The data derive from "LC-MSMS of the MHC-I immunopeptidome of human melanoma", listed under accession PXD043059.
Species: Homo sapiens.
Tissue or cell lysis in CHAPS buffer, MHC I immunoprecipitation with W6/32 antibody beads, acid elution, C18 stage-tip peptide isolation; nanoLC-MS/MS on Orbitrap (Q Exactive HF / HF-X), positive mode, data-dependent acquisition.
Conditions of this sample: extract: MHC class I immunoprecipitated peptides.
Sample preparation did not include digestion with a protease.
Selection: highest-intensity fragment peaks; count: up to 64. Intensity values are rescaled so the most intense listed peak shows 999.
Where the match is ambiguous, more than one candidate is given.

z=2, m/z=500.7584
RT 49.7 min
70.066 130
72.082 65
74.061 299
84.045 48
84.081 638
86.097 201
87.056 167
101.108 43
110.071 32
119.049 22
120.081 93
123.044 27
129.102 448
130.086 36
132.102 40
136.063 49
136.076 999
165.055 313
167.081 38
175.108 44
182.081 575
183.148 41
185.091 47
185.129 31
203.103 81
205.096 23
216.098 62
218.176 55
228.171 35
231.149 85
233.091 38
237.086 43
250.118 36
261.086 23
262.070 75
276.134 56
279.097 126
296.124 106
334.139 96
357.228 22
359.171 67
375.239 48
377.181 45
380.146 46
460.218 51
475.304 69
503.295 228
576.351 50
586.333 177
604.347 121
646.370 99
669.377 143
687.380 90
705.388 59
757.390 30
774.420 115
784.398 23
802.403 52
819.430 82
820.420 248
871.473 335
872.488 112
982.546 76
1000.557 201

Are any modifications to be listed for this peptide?
No, none.

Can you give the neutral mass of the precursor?
999.502 Da; that is (m/z − 1.00728) times 2.

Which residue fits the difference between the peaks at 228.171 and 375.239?
The gap equals 147.068 and corresponds to phenylalanine (F), which has a residue mass of 147.068.

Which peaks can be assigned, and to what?
182.08 -> y(1), 296.12 -> y(2), 228.17 -> b(2), 375.24 -> b(3), 503.30 -> b(5), 604.35 -> b(6), 705.39 -> b(7), 819.43 -> b(8), 279.10 -> y(2)-NH3, 380.15 -> y(3)-NH3, 357.23 -> b(3)-H2O, 586.33 -> b(6)-H2O, 687.38 -> b(7)-H2O, 802.40 -> b(8)-NH3, 101.11 -> a(1), 475.30 -> a(5), 576.35 -> a(6), 276.13 -> int FGA, 377.18 -> int FGAT, 72.08 -> imm(V), 74.06 -> imm(T), 84.08 -> imm(K-NH3), 87.06 -> imm(N), 120.08 -> imm(F), 136.08 -> imm(Y)

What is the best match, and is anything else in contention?
KVFGATTNY
Confidence: 99%

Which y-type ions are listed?
y1 and y2.